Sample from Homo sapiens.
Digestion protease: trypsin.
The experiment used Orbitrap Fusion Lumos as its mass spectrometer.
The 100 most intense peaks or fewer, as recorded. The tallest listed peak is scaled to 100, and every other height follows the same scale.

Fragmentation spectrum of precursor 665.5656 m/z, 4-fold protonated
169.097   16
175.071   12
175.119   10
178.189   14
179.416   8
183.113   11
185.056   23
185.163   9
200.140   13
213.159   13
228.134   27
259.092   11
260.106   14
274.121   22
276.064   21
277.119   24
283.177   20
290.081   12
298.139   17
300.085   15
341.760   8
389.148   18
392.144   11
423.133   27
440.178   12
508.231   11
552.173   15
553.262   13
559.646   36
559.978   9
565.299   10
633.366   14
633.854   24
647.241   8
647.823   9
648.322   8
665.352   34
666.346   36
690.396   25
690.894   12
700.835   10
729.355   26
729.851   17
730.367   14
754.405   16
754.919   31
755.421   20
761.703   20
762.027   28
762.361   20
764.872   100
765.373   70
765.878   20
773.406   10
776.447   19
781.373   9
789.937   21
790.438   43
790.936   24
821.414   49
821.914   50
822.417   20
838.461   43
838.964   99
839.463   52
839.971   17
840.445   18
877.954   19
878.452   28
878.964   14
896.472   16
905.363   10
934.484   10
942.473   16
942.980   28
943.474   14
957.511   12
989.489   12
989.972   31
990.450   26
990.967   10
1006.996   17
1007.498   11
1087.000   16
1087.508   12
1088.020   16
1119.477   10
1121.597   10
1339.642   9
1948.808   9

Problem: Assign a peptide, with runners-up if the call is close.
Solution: GGLMQC[Carbamidomethyl]EELIAYLRDESEFRDK
P(correct): 99%

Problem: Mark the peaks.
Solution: 200.14 = a3 | 228.13 = b3 | 565.30 = y4 | 647.82 = y10²⁺ | 648.32 = y10²⁺ iso1 | 729.36 = y11²⁺ | 729.85 = y11²⁺ iso1 | 764.87 = y12²⁺ | 765.37 = y12²⁺ iso1 | 765.88 = y12²⁺ iso2 | 781.37 = y6 | 821.41 = y13²⁺ | 821.91 = y13²⁺ iso1 | 822.42 = y13²⁺ iso2 | 877.95 = y14²⁺ | 878.45 = y14²⁺ iso1 | 905.36 = b8 | 942.47 = y15²⁺ | 942.98 = y15²⁺ iso1 | 943.47 = y15²⁺ iso2 | 1007.00 = y16²⁺ | 1007.50 = y16²⁺ iso1 | 1087.00 = y17²⁺ | 1087.51 = y17²⁺ iso1

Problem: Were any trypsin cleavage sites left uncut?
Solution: 2; cleavage was missed after R14 and R20.

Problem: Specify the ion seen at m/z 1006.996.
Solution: For m/z 1006.996, the assignment is y16²⁺: the last 16 residues (EELIAYLRDESEFRDK), charge 2+.

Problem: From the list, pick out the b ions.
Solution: b3 and b8.

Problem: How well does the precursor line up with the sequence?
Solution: Since the calculated m/z is 665.5677, the error works out to -3.2 ppm.